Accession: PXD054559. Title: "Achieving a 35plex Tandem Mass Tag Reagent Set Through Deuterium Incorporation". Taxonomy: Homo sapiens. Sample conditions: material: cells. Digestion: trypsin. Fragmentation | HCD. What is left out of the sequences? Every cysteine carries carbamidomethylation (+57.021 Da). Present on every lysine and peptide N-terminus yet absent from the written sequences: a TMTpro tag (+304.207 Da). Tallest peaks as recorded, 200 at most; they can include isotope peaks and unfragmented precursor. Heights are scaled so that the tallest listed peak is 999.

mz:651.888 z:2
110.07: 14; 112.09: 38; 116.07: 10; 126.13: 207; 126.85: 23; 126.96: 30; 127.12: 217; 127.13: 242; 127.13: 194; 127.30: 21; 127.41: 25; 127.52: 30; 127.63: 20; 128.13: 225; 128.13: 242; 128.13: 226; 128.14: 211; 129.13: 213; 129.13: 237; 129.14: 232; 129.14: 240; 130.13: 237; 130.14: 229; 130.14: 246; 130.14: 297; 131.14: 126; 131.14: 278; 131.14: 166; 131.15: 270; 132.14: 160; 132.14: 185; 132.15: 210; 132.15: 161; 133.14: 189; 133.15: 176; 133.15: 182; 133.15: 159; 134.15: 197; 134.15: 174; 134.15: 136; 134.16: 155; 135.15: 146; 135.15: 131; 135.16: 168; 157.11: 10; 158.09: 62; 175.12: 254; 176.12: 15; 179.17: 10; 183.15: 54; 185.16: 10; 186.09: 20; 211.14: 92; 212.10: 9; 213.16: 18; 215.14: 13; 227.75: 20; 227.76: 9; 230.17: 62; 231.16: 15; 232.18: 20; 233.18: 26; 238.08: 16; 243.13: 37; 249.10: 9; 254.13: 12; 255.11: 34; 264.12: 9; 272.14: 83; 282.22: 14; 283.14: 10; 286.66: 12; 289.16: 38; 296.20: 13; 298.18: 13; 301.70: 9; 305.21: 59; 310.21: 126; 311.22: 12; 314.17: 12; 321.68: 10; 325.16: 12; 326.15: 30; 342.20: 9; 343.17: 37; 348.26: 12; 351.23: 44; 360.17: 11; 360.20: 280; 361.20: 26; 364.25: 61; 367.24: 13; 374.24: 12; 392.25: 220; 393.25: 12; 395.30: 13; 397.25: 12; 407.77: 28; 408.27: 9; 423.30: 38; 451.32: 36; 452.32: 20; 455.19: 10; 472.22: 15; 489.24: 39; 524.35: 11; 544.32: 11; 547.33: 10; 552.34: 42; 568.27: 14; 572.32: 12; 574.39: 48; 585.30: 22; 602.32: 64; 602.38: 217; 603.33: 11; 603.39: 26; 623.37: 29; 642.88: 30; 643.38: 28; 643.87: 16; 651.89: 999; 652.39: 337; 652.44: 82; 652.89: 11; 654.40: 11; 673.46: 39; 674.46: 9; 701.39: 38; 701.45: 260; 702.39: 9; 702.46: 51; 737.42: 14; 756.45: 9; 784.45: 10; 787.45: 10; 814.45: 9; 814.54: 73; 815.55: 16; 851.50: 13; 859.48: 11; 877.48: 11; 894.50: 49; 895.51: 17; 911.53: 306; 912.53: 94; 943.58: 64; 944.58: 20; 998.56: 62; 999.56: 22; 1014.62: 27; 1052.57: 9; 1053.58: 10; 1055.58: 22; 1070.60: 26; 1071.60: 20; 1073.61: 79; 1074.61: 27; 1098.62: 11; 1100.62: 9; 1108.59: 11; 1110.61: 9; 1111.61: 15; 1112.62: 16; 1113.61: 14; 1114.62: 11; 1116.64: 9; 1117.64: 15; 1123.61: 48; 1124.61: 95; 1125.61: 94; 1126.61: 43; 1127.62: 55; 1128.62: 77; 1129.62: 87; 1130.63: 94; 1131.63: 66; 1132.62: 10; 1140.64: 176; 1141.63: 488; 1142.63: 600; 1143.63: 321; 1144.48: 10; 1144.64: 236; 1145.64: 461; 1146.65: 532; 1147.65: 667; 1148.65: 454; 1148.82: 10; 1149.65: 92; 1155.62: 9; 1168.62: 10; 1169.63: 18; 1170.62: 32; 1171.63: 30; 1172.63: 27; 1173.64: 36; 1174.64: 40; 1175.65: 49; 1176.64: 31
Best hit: SPLVLEANR
Probability correct: 99%
Intensity explained: 63%
Bonds covered: 7 of 8
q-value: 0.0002
Protein match: Ubiquitin carboxyl-terminal hydrolase BAP1 (BAP1, Q92560)
Peak annotations:
- 112.09: Imm-R-17
- 126.13: reporter ion
- 127.12: reporter ion
- 127.13: reporter ion
- 127.13: reporter ion
- 128.13: reporter ion
- 128.13: reporter ion
- 128.13: reporter ion
- 128.14: reporter ion
- 129.13: reporter ion
- 129.13: reporter ion
- 129.14: reporter ion
- 129.14: reporter ion
- 130.13: reporter ion
- 130.14: reporter ion
- 130.14: reporter ion
- 130.14: reporter ion
- 131.14: reporter ion
- 131.14: reporter ion
- 131.14: reporter ion
- 131.15: reporter ion
- 132.14: reporter ion
- 132.14: reporter ion
- 132.15: reporter ion
- 132.15: reporter ion
- 133.14: reporter ion
- 133.15: reporter ion
- 133.15: reporter ion
- 133.15: reporter ion
- 134.15: reporter ion
- 134.15: reporter ion
- 134.15: reporter ion
- 134.16: reporter ion
- 135.15: reporter ion
- 135.15: reporter ion
- 135.16: reporter ion
- 157.11: y1-18
- 158.09: y1-17
- 175.12: y1
- 176.12: y1+i
- 272.14: y2-17
- 289.16: y2
- 305.21: intact tag
- 310.21: int. PLV
- 311.22: int. PLV+i
- 314.17: int. LEA
- 342.20: y6-18^2
- 343.17: y3-17
- 360.20: y3
- 361.20: y3+i
- 364.25: a1
- 392.25: b1
- 393.25: b1+i
- 423.30: int. PLVL
- 472.22: y4-17
- 489.24: y4
- 552.34: int. PLVLE
- 574.39: a3
- 585.30: y5-17
- 602.32: y5
- 602.38: b3
- 603.33: y5+i
- 603.39: b3+i
- 623.37: int. PLVLEA
- 642.88: parent-18^2
- 643.38: parent-17^2
- 643.87: parent-17^2+i
- 651.89: parent^2
- 652.39: parent^2+i
- 652.89: parent^2+2i
- 673.46: a4
- 701.39: y6
- 701.45: b4
- 702.39: y6+i
- 702.46: b4+i
- 814.54: b5
- 815.55: b5+i
- 894.50: y8-17
- 895.51: y8-17+i
- 911.53: y8
- 912.53: y8+i
- 943.58: b6
- 944.58: b6+i
- 1014.62: b7